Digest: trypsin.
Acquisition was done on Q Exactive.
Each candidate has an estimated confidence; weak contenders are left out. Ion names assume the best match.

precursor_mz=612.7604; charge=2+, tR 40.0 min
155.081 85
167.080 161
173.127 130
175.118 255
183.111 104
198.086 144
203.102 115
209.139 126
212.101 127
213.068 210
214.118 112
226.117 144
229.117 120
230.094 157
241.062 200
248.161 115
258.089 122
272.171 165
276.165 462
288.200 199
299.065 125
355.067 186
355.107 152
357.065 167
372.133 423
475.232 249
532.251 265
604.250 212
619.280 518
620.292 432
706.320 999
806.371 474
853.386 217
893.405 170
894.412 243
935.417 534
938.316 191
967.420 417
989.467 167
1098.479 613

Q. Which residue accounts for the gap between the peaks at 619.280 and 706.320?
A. The step is 87.040; serine (S) has residue mass 87.032 and matches it.

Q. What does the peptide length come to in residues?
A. Number of residues: 11.

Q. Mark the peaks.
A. 475.232 y4; 532.251 y5; 619.280 y6; 706.320 y7; 853.386 y8; 967.420 y9; 258.089 b2; 372.133 b3; 355.107 b3-17; 230.094 a2; 604.250 precursor-17^2

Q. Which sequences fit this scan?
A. C(+57.02)PNFSSGPC(+57.02)AK (high, 99%)

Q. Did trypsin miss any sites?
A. Missed sites: 0.

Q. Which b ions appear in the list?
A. b2 and b3.

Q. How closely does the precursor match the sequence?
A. The calculated m/z equals 612.7604; accordingly, the error equals -0.1 ppm.

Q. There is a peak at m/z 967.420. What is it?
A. That peak, m/z 967.420, is y9: the last 9 residues (NFSSGPCAK), charge 1+.